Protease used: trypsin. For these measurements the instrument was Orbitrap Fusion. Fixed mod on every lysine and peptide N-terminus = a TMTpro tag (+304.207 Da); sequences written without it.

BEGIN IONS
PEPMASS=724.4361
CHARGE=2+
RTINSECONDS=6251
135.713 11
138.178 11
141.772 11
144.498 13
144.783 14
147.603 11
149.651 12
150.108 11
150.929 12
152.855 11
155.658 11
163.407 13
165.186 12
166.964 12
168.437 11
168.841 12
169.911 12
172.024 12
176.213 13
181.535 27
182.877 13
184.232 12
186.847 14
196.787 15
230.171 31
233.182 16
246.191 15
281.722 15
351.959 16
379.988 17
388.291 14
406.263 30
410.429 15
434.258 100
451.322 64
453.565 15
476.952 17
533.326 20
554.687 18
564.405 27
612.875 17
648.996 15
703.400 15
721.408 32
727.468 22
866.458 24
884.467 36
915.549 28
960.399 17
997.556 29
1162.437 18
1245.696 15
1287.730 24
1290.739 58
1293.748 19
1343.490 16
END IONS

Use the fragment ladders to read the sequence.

The precursor at m/z 724.4361, charge 2+, has a neutral mass of 1446.858 Da.

Beginning at water plus a proton (19.018), read the y ions from the C-terminus:
y1 451.322: +432.304 = K(+304.21)
y2 564.405: +113.083 = L/I
y3 727.468: +163.063 = Y
y5 915.549: +188.081 = perhaps G + M, or S + T (order unknown)
The last y ion falls 532.32 short of MH+, which corresponds to perhaps D + L/I, or E + V, or M + P, after taking off the terminal +304.21 (order unknown)

b series, read from the N-terminus, starting from a proton (1.007):
b1 434.258: +433.251 = E with the terminal +304.21
b2 533.326: +99.068 = V
b4 721.408: +188.082 = perhaps S + T (order unknown)
b5 884.467: +163.059 = Y
b6 997.556: +113.089 = L/I
Subtract the last b ion from the whole peptide (MH+, less water): 432.30 = K(+304.21)

Together the steps give EV{188.082}YLK, with each open stretch written as its mass. L is written for L/I.

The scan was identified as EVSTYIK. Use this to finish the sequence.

188.082 = ST (calculated 188.080)
Peptide mass: 1446.858 Da (calculated).

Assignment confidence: near certain
Peak assignments:
  434.258 b1
  451.322 y1
  884.467 b5
  721.408 b4
  406.263 a1
  997.556 b6
  915.549 y5
  564.405 y2
  866.458 b5-H2O
  727.468 y3
  533.326 b2
  703.400 b4-H2O